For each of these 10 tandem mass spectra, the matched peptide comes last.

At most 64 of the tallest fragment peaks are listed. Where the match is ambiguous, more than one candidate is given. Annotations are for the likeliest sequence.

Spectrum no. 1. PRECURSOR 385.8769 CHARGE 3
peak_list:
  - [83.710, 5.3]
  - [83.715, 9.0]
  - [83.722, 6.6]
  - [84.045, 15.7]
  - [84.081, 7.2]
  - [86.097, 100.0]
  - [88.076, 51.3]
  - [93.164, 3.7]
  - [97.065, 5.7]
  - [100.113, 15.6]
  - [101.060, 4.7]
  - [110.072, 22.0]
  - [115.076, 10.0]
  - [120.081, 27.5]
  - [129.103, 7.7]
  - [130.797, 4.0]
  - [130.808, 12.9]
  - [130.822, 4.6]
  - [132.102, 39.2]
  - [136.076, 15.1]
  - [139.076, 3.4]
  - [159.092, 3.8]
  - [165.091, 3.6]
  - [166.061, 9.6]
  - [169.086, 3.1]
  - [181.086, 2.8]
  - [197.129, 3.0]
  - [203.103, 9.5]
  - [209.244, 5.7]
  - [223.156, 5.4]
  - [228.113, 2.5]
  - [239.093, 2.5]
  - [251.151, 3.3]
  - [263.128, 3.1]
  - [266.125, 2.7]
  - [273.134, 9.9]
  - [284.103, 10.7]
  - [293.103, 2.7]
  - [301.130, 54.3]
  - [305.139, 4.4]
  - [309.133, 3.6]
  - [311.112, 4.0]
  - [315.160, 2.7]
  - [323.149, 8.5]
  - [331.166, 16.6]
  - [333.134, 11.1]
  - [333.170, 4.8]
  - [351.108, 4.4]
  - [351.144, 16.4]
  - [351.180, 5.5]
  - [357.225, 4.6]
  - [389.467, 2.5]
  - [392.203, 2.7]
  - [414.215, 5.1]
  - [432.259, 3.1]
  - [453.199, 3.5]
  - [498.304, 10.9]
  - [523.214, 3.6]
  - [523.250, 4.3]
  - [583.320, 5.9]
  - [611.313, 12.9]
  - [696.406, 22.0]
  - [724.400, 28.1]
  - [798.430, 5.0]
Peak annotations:
m/z 132.102: y(1)
m/z 301.130: b(2)
m/z 414.215: b(3)
m/z 798.430: b(6)
m/z 611.313: y(5)-H2O
m/z 724.400: y(6)-H2O
m/z 273.134: a(2)
m/z 223.156: internal HI-CO
m/z 251.151: internal HI
m/z 498.304: internal ILRD
m/z 84.045: E-H2O immonium
m/z 86.097: L/I immonium
m/z 110.072: H immonium
m/z 136.076: Y immonium
Shortlist:
  YHILRDPEL [very strong]
Theoretical neutral mass: 1154.6084 Da | Intensity explained: 46% | Cleavages seen: 4 of 8

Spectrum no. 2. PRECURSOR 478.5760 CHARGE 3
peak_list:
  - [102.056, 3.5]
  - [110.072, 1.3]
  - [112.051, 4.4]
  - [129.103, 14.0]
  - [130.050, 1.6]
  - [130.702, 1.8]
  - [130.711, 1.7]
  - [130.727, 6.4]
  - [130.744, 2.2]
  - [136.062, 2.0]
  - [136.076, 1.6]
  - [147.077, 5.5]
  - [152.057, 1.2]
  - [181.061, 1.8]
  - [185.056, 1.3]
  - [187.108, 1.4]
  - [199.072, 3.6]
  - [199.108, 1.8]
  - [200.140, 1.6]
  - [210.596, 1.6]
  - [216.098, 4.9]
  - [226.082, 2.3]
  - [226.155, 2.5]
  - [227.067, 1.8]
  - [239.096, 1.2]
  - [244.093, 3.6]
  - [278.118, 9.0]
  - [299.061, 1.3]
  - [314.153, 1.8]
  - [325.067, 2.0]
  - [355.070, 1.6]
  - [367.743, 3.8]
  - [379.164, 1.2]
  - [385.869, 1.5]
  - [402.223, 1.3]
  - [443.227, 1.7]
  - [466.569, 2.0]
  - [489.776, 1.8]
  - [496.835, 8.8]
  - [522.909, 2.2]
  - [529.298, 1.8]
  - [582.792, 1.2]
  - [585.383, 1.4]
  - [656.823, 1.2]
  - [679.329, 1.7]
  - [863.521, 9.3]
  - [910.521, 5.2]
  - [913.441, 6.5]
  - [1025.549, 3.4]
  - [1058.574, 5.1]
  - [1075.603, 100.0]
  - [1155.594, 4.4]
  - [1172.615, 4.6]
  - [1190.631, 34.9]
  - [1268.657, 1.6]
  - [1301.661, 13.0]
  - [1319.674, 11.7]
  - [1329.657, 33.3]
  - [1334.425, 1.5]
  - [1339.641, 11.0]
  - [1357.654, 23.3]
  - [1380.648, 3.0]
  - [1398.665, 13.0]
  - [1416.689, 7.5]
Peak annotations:
m/z 367.743: y(5)(2+)
m/z 863.521: y(6)
m/z 489.776: y(7)(2+)
m/z 1075.603: y(8)
m/z 1190.631: y(9)
m/z 1319.674: y(10)
m/z 244.093: b(2)
m/z 1058.574: y(8)-NH3
m/z 529.298: y(8)-H2O(2+)
m/z 1172.615: y(9)-H2O
m/z 1301.661: y(10)-H2O
m/z 226.082: b(2)-H2O
m/z 227.067: b(2)-NH3
m/z 216.098: a(2)
m/z 102.056: E immonium
Shortlist:
  NEDPDEKRRKF [very strong]
Theoretical neutral mass: 1432.7059 Da | Intensity explained: 49% | Cleavages seen: 6 of 10

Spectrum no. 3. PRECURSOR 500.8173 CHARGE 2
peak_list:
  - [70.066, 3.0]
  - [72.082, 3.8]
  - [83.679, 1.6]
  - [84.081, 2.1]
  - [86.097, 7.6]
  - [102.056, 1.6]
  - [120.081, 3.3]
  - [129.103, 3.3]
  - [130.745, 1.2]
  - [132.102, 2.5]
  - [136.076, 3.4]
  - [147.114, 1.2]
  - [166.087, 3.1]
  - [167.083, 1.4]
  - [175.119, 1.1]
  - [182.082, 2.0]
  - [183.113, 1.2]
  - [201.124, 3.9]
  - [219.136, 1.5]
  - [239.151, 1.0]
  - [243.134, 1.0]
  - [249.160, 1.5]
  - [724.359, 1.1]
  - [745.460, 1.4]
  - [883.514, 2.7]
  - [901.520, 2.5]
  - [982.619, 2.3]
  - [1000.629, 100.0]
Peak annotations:
m/z 175.119: y(1)
m/z 745.460: y(7)
m/z 239.151: b(2)-NH3
m/z 1000.629: prec
m/z 72.082: V immonium
m/z 86.097: L/I immonium
Shortlist:
  VRVSIAISR [strong]
Theoretical neutral mass: 999.6189 Da | Intensity explained: 71% | Cleavages seen: 2 of 8

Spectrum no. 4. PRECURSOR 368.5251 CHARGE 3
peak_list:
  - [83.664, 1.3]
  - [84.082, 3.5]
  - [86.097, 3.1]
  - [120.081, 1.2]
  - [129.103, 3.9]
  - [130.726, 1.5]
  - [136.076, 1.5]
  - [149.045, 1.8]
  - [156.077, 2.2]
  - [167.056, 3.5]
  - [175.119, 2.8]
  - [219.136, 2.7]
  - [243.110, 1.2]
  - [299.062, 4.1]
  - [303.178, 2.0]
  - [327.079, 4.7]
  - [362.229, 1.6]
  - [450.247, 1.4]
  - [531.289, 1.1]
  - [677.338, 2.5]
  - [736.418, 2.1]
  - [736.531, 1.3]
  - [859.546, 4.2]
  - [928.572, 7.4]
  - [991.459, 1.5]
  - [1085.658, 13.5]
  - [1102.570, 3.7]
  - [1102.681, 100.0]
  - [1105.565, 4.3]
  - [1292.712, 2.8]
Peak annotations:
m/z 156.077: y(1)
m/z 243.110: y(2)
m/z 677.338: b(5)
m/z 84.082: K-NH3 immonium
m/z 86.097: L/I immonium
m/z 136.076: Y immonium
Shortlist:
  YRNKDALSH [strong]
Theoretical neutral mass: 1102.5520 Da | Intensity explained: 7% | Cleavages seen: 3 of 8

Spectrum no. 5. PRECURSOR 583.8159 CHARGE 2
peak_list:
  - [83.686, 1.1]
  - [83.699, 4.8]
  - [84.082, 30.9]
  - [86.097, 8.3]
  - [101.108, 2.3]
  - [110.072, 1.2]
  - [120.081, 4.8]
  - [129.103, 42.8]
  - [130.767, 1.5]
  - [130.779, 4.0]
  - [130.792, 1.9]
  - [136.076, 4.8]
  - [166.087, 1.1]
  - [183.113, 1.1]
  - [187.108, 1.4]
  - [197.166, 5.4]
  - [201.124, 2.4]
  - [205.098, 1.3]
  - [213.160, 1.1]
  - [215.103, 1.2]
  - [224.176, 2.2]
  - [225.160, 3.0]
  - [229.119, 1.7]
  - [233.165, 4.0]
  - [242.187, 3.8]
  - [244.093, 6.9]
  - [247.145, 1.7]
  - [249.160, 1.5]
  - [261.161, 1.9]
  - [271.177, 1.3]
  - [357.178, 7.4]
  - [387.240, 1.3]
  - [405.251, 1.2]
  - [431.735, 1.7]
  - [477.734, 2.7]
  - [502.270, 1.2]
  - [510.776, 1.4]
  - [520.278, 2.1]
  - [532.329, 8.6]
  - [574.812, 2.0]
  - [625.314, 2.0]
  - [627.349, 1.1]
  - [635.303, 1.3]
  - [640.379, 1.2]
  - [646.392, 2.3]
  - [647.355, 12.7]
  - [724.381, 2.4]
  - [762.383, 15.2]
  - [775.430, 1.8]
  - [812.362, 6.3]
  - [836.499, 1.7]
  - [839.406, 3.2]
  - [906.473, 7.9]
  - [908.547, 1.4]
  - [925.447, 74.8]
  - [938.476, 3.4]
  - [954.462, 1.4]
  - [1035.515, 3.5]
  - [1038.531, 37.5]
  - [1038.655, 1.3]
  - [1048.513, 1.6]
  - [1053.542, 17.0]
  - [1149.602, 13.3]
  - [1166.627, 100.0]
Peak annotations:
m/z 532.329: y(4)
m/z 647.355: y(5)
m/z 762.383: y(6)
m/z 925.447: y(7)
m/z 1038.531: y(8)
m/z 242.187: b(2)
m/z 405.251: b(3)
m/z 520.278: b(4)
m/z 635.303: b(5)
m/z 271.177: y(2)-NH3
m/z 224.176: b(2)-H2O
m/z 225.160: b(2)-NH3
m/z 387.240: b(3)-H2O
m/z 502.270: b(4)-H2O
m/z 101.108: a(1)
m/z 574.812: prec-H2O(2+)
m/z 1166.627: prec
m/z 84.082: K-NH3 immonium
m/z 86.097: L/I immonium
m/z 136.076: Y immonium
Shortlist:
  KLYDDMIRL [very strong]
Theoretical neutral mass: 1165.6165 Da | Intensity explained: 63% | Cleavages seen: 5 of 8

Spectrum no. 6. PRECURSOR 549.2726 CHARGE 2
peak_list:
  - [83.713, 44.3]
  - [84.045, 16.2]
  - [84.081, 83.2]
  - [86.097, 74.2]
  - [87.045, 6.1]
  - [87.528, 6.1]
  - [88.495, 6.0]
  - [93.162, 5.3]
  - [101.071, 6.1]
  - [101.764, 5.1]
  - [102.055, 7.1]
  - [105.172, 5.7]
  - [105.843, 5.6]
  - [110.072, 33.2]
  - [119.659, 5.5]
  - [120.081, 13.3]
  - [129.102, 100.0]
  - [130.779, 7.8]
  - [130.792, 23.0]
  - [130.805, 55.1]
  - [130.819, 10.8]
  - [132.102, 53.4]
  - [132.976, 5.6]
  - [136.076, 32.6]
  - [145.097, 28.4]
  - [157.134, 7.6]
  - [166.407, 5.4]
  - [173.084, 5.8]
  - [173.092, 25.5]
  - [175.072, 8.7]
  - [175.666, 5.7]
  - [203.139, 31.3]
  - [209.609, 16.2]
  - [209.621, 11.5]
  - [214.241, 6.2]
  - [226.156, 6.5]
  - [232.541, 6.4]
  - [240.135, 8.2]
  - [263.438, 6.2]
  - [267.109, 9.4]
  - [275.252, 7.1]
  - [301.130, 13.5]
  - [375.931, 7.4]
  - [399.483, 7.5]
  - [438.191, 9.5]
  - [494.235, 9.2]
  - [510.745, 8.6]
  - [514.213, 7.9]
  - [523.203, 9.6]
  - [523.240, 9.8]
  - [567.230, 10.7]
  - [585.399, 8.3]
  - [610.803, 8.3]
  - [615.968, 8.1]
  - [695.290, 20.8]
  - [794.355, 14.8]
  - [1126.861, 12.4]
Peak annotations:
m/z 132.102: y(1)
m/z 203.139: y(2)
m/z 301.130: b(2)
m/z 438.191: b(3)
m/z 567.230: b(4)
m/z 695.290: b(6)
m/z 794.355: b(7)
m/z 84.045: E-H2O immonium
m/z 86.097: L/I immonium
m/z 102.055: E immonium
m/z 110.072: H immonium
m/z 136.076: Y immonium
Shortlist:
  YHHEAGVTAL [very strong]
Theoretical neutral mass: 1096.5302 Da | Intensity explained: 33% | Cleavages seen: 7 of 9

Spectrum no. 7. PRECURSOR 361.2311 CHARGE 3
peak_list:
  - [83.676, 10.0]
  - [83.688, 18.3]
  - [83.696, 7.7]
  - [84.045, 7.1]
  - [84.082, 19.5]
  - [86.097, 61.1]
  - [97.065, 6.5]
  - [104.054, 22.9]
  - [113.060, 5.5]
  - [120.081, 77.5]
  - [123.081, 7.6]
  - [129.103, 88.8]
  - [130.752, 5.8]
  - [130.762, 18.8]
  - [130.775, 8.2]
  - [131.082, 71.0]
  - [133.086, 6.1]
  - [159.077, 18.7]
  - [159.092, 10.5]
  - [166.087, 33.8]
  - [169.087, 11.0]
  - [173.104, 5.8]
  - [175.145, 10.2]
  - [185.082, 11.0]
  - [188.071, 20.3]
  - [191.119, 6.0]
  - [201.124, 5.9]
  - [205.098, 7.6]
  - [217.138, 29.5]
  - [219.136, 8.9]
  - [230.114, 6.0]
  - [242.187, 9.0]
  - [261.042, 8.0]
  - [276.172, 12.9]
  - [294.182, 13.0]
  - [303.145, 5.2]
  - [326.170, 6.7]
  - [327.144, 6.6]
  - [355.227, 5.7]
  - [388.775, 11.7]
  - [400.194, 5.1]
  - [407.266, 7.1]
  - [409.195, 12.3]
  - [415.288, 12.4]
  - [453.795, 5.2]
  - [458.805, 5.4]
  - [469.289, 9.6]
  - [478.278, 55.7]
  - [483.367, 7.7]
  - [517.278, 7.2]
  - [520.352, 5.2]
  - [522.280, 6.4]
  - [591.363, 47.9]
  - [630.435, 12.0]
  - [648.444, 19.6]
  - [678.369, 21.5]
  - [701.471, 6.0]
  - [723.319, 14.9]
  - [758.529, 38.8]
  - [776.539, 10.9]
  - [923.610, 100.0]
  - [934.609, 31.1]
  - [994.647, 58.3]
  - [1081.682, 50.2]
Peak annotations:
m/z 166.087: y(1)
m/z 294.182: y(2)
m/z 407.266: y(3)
m/z 520.352: y(4)
m/z 648.444: y(5)
m/z 776.539: y(6)
m/z 388.775: y(6)(2+)
m/z 923.610: y(7)
m/z 994.647: y(8)
m/z 159.077: b(2)
m/z 458.805: b(8)(2+)
m/z 276.172: y(2)-H2O
m/z 453.795: y(7)-NH3(2+)
m/z 131.082: a(2)
m/z 355.227: prec-H2O(3+)
m/z 1081.682: prec
m/z 242.187: internal KL
m/z 483.367: internal KKLI
m/z 84.082: K-NH3 immonium
m/z 86.097: L/I immonium
m/z 120.081: F immonium
Shortlist:
  SAFKKLIKF [very strong]
Theoretical neutral mass: 1080.6696 Da | Intensity explained: 48% | Cleavages seen: 8 of 8

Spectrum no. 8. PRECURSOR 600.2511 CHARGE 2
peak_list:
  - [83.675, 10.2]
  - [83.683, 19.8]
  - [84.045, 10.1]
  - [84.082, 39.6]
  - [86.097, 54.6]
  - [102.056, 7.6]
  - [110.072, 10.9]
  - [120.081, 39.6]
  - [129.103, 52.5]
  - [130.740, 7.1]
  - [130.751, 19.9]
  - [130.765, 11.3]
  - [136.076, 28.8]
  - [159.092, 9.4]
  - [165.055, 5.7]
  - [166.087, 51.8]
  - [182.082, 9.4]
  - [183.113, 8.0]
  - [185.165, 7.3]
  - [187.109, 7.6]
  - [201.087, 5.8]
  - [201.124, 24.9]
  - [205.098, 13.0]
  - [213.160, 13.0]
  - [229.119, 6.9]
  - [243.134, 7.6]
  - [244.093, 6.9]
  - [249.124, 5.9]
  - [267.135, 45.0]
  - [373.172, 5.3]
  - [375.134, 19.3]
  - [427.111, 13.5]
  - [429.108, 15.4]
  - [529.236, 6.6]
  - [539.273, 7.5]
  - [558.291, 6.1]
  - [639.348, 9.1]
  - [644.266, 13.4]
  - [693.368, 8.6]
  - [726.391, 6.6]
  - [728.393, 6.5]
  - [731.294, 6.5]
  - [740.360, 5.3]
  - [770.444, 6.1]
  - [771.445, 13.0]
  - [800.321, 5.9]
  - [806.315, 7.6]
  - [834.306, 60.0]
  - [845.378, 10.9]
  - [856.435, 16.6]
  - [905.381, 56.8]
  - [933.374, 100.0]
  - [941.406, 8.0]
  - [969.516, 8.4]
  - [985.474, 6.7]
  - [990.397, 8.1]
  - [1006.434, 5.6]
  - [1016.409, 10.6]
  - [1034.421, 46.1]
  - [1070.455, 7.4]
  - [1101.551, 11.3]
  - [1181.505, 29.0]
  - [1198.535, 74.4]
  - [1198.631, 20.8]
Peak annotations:
m/z 166.087: y(1)
m/z 267.135: y(2)
m/z 800.321: y(7)
m/z 529.236: b(4)
m/z 644.266: b(5)
m/z 731.294: b(6)
m/z 834.306: b(7)
m/z 933.374: b(8)
m/z 1034.421: b(9)
m/z 249.124: y(2)-H2O
m/z 1016.409: b(9)-H2O
m/z 806.315: a(7)
m/z 905.381: a(8)
m/z 1006.434: a(9)
m/z 84.045: E-H2O immonium
m/z 102.056: E immonium
m/z 120.081: F immonium
Shortlist:
  RENEDSCVTF [very strong]
Theoretical neutral mass: 1198.4925 Da | Intensity explained: 40% | Cleavages seen: 7 of 9

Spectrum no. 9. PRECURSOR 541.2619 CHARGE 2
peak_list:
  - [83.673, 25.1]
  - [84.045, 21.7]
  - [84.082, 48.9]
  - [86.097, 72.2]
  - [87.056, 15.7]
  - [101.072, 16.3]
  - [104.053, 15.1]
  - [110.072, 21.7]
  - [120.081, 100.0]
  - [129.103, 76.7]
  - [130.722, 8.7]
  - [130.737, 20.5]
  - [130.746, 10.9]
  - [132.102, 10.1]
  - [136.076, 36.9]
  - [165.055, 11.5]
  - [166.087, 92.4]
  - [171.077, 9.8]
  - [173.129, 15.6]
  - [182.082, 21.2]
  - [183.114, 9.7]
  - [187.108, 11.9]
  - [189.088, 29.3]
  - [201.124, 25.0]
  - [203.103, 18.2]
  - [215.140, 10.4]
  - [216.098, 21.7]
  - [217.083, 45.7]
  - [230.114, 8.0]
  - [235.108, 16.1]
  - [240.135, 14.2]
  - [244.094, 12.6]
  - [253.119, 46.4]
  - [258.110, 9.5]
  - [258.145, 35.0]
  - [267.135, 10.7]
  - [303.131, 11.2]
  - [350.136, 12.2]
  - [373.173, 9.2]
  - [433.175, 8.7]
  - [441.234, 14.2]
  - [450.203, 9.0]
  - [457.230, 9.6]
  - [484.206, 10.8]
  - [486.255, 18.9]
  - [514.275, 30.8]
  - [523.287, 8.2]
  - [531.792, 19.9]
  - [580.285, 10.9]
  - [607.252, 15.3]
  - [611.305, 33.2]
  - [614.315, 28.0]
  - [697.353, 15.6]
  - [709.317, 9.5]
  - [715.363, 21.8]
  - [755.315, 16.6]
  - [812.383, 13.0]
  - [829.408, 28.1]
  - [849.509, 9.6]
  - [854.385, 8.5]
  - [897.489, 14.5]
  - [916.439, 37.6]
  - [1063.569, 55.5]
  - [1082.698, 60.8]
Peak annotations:
m/z 166.087: y(1)
m/z 253.119: y(2)
m/z 258.145: b(2)
m/z 373.173: b(3)
m/z 486.255: b(4)
m/z 614.315: b(5)
m/z 715.363: b(6)
m/z 829.408: b(7)
m/z 916.439: b(8)
m/z 235.108: y(2)-H2O
m/z 350.136: y(3)-NH3
m/z 450.203: y(4)-H2O
m/z 240.135: b(2)-H2O
m/z 697.353: b(6)-H2O
m/z 812.383: b(7)-NH3
m/z 303.131: internal TNS
m/z 84.045: E-H2O immonium
m/z 84.082: K-NH3 immonium
m/z 86.097: L/I immonium
m/z 87.056: N immonium
m/z 101.072: Q immonium
m/z 120.081: F immonium
Shortlist:
  KEDLQTNSF [very strong]
Theoretical neutral mass: 1080.5088 Da | Intensity explained: 45% | Cleavages seen: 7 of 8

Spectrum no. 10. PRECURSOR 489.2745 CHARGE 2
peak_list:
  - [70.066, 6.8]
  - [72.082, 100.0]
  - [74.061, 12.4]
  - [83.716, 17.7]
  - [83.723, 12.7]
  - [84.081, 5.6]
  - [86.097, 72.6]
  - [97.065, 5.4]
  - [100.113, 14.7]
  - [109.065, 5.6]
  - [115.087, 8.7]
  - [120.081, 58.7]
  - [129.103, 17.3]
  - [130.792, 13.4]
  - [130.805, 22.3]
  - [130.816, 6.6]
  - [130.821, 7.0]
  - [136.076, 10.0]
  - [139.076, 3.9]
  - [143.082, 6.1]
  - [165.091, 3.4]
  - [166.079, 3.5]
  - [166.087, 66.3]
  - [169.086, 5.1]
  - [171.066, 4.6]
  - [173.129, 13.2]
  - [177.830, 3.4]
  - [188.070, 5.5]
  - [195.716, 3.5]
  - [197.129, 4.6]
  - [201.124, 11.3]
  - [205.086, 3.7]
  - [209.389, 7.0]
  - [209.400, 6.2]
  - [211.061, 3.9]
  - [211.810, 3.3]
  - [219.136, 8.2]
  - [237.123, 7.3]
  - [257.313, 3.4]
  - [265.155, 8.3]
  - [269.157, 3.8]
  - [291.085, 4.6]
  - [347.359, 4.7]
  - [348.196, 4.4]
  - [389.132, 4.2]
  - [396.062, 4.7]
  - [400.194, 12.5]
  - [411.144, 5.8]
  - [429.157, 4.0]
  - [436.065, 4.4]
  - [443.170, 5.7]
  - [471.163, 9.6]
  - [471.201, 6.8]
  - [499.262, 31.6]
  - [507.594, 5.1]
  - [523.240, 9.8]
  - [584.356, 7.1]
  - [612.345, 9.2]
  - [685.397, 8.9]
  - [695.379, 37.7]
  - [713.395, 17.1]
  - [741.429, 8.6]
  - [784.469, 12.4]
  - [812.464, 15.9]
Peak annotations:
m/z 166.087: y(1)
m/z 265.155: y(2)
m/z 400.194: b(4)
m/z 499.262: b(5)
m/z 612.345: b(6)
m/z 713.395: b(7)
m/z 812.464: b(8)
m/z 348.196: y(3)-H2O
m/z 695.379: b(7)-H2O
m/z 584.356: a(6)
m/z 685.397: a(7)
m/z 784.469: a(8)
m/z 173.129: internal TV-CO
m/z 201.124: internal TV
m/z 72.082: V immonium
m/z 74.061: T immonium
m/z 86.097: L/I immonium
m/z 120.081: F immonium
Shortlist:
  RAGDVITVF [very strong]
Theoretical neutral mass: 976.5342 Da | Intensity explained: 61% | Cleavages seen: 5 of 8

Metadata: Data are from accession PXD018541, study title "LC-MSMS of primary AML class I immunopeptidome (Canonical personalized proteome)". Species of origin: Homo sapiens. A protease was not used on the sample before the peptides were measured. The measurements were made on Q Exactive HF.